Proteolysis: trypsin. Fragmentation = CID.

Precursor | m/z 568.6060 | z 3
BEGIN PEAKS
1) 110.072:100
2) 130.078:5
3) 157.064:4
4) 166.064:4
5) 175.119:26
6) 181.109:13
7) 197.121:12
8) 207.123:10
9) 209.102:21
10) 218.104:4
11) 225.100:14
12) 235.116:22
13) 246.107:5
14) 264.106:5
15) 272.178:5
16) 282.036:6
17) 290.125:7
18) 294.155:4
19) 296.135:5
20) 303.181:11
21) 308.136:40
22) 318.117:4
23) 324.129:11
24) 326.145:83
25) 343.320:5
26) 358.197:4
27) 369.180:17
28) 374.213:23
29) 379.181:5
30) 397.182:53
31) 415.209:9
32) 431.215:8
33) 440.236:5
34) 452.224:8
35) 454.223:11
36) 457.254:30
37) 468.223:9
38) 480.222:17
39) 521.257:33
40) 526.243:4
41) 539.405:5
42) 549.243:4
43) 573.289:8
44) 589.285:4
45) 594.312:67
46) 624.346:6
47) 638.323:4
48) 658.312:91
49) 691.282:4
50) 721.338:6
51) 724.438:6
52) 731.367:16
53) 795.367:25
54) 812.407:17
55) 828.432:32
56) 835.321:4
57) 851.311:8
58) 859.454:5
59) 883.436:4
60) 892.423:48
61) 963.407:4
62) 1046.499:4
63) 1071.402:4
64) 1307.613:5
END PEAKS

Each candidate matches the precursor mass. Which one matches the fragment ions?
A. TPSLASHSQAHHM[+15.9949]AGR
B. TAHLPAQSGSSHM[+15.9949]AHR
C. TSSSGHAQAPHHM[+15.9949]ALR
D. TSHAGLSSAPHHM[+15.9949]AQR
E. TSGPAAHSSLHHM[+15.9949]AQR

D, that is, TSHAGLSSAPHHM[+15.9949]AQR. Matched fragment ions of the b and y series: 3 for A, 1 for B, 1 for C, 11 for D and 8 for E.

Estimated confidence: almost certain
Labelled peaks: {"110.072": "immonium H", "658.312": "y5", "326.145": "b3", "594.312": "y5-CH4SO", "397.182": "b4", "892.423": "y7", "308.136": "b3-H2O", "521.257": "y4", "457.254": "y4-CH4SO", "175.119": "y1", "795.367": "y6", "374.213": "y3", "235.116": "int. PH", "209.102": "int. HA", "731.367": "y6-CH4SO", "225.100": "int. SH", "181.109": "int. HA-CO", "303.181": "y2", "207.123": "int. PH-CO", "1307.613": "y12", "296.135": "int. SHA", "246.107": "int. SSA", "1046.499": "b11"}